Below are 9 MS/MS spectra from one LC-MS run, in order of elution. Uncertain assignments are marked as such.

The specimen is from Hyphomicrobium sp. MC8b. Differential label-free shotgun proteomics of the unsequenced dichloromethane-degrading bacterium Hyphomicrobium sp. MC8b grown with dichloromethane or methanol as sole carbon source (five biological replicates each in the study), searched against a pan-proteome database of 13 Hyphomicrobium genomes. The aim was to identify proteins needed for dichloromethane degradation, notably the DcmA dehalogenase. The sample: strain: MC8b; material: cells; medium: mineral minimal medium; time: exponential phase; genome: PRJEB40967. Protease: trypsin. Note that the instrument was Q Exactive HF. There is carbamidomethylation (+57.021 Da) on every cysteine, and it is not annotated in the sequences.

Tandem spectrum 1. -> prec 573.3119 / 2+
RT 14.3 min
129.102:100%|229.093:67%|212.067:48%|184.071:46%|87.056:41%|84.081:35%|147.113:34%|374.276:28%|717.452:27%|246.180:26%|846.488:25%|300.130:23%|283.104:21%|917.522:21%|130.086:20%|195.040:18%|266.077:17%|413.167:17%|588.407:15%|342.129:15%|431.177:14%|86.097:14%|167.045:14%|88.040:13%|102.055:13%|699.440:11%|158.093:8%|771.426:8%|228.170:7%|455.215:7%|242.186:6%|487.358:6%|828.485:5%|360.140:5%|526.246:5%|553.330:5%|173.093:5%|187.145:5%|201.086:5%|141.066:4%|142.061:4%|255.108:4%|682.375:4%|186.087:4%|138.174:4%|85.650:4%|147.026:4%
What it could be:
1. NNAEETVK(me)VK [possible, 45%]
2. NNAEE(me)TVKVK [unlikely, 10%]
Positional isomers that this scan does not fully resolve.
Explained peaks under the best match:
imm K-NH3	84.081
a1	87.056
imm E	102.055
y1-H2O	129.102
y1-NH3	130.086
y1	147.113
int. NA-CO	158.093
int. AE-CO	173.093
int. NA	186.087
int. AE	201.086
b2-NH3	212.067
y2-H2O	228.170
b2	229.093
int. VK(me)	242.186
y2	246.180
b3-NH3	283.104
b3	300.130
int. EET-H2O	342.129
int. EET	360.140
int. AEET	431.177
y4	487.358
y5	588.407
y6-H2O	699.440
y6	717.452
y7-H2O	828.485
y7	846.488
y8	917.522

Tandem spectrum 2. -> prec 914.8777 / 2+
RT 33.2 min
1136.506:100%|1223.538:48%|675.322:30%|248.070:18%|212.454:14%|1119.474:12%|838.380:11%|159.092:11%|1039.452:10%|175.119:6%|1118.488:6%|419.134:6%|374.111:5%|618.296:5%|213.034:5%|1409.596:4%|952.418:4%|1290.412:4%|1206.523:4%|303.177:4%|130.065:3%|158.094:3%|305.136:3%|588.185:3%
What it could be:
1. SCGNWSPSNYGGGGGSGAR selected as M+1 [confident, 99%]
Molecular formula: C73H106N26O28S
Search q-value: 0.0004
Residues the ladder does not order: S1-C2, G3-N4, G12-S16, G17-A18
Explained peaks:
y1-NH3	158.094
imm W	159.092
y1	175.119
b2	248.070
y3	303.177
b4	419.134
b5-NH3	588.185
y8	618.296
y9	675.322
y10	838.380
y11	952.418
y12	1039.452
y13-H2O	1118.488
y13-NH3	1119.474
y13	1136.506
y14	1223.538

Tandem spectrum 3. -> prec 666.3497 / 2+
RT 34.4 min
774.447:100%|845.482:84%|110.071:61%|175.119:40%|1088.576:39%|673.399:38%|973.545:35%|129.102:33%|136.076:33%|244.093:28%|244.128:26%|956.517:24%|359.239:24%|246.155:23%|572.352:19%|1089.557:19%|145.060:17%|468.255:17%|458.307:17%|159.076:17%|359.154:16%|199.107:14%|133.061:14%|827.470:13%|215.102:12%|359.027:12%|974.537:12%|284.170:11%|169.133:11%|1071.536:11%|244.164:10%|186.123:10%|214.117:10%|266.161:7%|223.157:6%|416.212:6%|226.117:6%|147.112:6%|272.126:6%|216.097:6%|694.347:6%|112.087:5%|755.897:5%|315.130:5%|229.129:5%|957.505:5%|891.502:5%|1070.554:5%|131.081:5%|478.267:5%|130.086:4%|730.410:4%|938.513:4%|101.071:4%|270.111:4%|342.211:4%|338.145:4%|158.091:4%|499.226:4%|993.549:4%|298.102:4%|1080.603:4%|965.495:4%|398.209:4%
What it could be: unassigned

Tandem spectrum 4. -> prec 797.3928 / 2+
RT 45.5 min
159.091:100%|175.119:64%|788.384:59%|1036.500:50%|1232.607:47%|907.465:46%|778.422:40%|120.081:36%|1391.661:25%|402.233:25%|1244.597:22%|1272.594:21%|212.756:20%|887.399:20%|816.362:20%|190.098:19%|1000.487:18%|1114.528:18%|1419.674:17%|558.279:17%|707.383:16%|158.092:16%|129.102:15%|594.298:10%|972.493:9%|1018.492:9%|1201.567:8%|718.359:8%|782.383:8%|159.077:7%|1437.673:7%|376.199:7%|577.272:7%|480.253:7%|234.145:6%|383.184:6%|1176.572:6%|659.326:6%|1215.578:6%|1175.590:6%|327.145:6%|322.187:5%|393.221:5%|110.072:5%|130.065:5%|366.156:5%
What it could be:
1. ASWGREQ(deam)ALNSAFR [confident, 99%]
Molecular formula: C69H104N22O22
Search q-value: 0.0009
Residues the ladder does not order: A1-S2, W3-R5
Explained peaks:
imm F	120.081
y1-NH3	158.092
b2	159.077
imm W	159.091
y1	175.119
y2	322.187
b3-H2O	327.145
y3-NH3	376.199
y3	393.221
y4	480.253
b5	558.279
y5-NH3	577.272
y5	594.298
y6	707.383
y12^2	718.359
y7	778.422
parent-H2O^2	788.384
b7	816.362
b8	887.399
y8	907.465
a9	972.493
b9	1000.487
y9-H2O	1018.492
y9	1036.500
b10	1114.528
y10-NH3	1175.590
b11	1201.567
y11-NH3	1232.607
a12	1244.597
b12	1272.594
a13	1391.661
b13	1419.674

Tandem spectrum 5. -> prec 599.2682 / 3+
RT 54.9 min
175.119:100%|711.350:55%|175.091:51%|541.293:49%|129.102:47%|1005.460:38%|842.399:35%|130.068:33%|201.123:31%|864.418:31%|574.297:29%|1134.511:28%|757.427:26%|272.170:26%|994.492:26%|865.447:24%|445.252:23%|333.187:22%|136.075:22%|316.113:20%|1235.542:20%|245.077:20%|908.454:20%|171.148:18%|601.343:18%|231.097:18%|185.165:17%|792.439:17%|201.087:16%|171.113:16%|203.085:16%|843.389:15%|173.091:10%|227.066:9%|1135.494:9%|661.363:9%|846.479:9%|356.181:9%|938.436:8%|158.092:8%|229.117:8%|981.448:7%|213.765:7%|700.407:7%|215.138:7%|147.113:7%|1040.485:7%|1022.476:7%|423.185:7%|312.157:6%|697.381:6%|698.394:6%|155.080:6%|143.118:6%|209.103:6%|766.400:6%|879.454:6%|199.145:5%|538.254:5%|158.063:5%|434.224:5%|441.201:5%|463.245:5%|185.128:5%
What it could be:
1. MAEDLTEYMHENGVR selected as M+1 [confident, 99%]
Molecular formula: C74H115N21O27S2
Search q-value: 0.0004
Residues the ladder does not order: M1-A2, E3-L5, N12-V14
Explained peaks:
imm Y	136.075
y1-NH3	158.092
a2	175.091
y1	175.119
b2	203.085
int. AED	316.113
y6^2	356.181
y4	445.252
y5	574.297
y6	711.350
y7	842.399
y8	1005.460
y9	1134.511
y10	1235.542

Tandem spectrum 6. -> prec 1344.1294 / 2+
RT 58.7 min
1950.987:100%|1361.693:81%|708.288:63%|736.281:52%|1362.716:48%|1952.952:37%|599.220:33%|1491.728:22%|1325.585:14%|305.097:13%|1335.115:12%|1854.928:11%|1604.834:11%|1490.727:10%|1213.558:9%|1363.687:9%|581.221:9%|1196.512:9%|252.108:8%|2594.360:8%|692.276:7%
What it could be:
1. MESHNHPSYIEPFQGAATGVGGIMR selected as M+1 [possible, 60%]
Explained peaks:
int. HN	252.108
b5	599.220
a6	708.288
b6	736.281
b10	1196.512
parent-NH3^2	1335.115
y14	1361.693
y15	1490.727
y15 13C	1491.728
y19	1950.987

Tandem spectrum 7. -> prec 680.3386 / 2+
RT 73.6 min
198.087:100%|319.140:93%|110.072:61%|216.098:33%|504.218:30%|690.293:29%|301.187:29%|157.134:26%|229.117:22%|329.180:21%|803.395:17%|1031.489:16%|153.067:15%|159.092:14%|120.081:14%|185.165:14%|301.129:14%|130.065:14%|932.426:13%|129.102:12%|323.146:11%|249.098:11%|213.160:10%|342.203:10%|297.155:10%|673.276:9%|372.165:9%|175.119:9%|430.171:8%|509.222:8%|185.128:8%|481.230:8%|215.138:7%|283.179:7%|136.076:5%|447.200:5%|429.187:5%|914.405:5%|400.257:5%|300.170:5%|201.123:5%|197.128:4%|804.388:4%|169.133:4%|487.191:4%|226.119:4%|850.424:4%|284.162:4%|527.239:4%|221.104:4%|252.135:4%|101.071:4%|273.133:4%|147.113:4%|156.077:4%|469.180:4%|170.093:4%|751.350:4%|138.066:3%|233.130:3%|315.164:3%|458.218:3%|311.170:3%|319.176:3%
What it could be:
1. GSAIVEIWGQH(ox)F [likely, 75%]
Explained peaks:
imm Q	101.071
imm H	110.072
imm F	120.081
int. AI-CO	157.134
imm W	159.092
int. AI	185.128
int. IV-CO	185.165
b3-H2O	198.087
int. VE-CO	201.123
int. IV	213.160
b3	216.098
int. VE	229.117
int. IW	300.170
y2-H2O	301.129
a4	301.187
b4-H2O	311.170
y2	319.140
b4	329.180
int. IVE	342.203
int. WGQ	372.165
y3-H2O	429.187
y3-NH3	430.171
y3	447.200
y4-NH3	487.191
y4	504.218
y5-NH3	673.276
y5	690.293
y6	803.395
y7-H2O	914.405
y7	932.426
y8	1031.489

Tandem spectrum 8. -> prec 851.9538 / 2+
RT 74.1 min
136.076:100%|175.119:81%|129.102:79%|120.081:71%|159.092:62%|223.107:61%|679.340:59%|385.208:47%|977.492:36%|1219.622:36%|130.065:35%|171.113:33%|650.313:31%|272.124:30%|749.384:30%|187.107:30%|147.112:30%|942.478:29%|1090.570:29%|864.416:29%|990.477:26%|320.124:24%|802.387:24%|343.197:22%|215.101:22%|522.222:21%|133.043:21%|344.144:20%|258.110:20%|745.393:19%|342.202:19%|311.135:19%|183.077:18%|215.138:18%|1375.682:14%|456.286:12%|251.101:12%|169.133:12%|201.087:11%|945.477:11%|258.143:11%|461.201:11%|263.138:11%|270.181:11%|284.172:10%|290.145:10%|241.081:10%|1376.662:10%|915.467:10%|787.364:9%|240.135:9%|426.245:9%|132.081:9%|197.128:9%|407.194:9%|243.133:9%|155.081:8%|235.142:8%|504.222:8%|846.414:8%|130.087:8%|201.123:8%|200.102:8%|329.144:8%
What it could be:
1. LGVS(fo)VEILDVKDMEK [probable, 90%]
Molecular formula: C74H127N17O26S
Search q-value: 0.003
Residues the ladder does not order: L1-G2, M13-E14
Explained peaks:
y1-H2O	129.102
y1-NH3	130.087
y1	147.112
b2	171.113
y2-H2O	258.143
b3	270.181
int. GVS(fo)	272.124
int. VEI	342.202
int. DVK	343.197
int. S(fo)VE	344.144
b4	385.208
y3	407.194
y4	522.222
y5	650.313
y6	749.384
y7-H2O	846.414
y7	864.416
y8	977.492
y9	1090.570
y10	1219.622

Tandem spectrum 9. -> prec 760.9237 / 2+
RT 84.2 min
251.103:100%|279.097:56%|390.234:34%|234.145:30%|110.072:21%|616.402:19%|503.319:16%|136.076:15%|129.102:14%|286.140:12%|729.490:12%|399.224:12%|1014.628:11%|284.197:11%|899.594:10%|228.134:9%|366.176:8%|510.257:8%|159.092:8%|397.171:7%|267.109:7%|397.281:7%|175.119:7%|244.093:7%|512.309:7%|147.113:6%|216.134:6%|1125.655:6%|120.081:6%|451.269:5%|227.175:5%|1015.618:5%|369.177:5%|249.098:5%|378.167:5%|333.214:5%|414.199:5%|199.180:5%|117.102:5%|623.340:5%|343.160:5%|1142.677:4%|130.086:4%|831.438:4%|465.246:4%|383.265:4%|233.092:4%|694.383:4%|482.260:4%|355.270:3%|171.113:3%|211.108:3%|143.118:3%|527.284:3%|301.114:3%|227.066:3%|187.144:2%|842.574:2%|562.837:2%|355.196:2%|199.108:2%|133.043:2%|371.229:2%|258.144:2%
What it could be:
1. DYVQDGLILIGVSK selected as M+1 [confident, 99%]
Molecular formula: C69H114N16O22
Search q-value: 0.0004
Residues the ladder does not order: D1-Y2
Explained peaks:
y1-H2O	129.102
y1-NH3	130.086
imm Y	136.076
int. GL-CO	143.118
y1	147.113
int. GL	171.113
int. LI-CO	199.180
y2-H2O	216.134
int. LI	227.175
int. VQ	228.134
y2	234.145
int. QD	244.093
a2	251.103
b2	279.097
int. GLI	284.197
int. DGL	286.140
int. QDG	301.114
y3	333.214
int. VQD	343.160
b3	378.167
int. LIGV	383.265
y4	390.234
int. GLIL	397.281
int. DGLI	399.224
int. QDGL	414.199
y5	503.319
y11-H2O^2	562.837
y6	616.402
y7	729.490
y8	842.574
y9	899.594
y10	1014.628
y11-NH3	1125.655
y11	1142.677